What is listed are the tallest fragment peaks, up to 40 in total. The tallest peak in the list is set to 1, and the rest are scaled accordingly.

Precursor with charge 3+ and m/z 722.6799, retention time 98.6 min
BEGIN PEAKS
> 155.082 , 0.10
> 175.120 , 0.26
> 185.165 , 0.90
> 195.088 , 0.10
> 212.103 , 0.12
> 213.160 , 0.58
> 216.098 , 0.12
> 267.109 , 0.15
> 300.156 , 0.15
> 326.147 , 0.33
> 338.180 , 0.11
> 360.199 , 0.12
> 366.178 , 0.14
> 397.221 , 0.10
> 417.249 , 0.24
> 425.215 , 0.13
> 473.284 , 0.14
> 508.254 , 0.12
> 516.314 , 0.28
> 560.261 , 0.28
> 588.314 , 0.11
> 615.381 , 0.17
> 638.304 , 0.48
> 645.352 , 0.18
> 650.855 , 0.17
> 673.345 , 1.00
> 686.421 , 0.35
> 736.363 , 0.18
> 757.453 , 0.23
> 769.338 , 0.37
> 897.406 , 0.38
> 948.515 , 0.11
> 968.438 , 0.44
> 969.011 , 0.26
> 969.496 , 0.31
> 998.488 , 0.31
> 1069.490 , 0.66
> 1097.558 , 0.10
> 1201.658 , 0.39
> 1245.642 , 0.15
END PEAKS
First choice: HGFFALPGGNVTAQMGGWYR
Probability: 0.99
Could also be: none
Chemical formula: C100H140N28O25S | Error: -4.0 ppm | Intensity explained: 51% | Bonds covered: 11 of 19 | Species: Paracoccus denitrificans
Peaks accounted for: 155.082 (internal PG), 175.120 (y_1), 195.088 (b_2), 212.103 (internal PGG), 326.147 (internal PGGN), 338.180 (y_2), 366.178 (internal FFA), 425.215 (internal PGGNV), 560.261 (b_5), 638.304 (y_5), 645.352 (a_6), 673.345 (b_6), 769.338 (y_6), 897.406 (y_7), 968.438 (y_8), 998.488 (b_10), 1069.490 (y_9), 1097.558 (b_11)

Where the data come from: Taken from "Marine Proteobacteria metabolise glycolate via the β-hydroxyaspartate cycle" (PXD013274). The sample derives from Paracoccus denitrificans PD1222. Sample details: strain: PD1222; material: cells; time: mid-exponential phase; extract: SDS lysate, tryptic peptides (SP3). The digesting enzyme was trypsin. The peptides were measured on Q Exactive.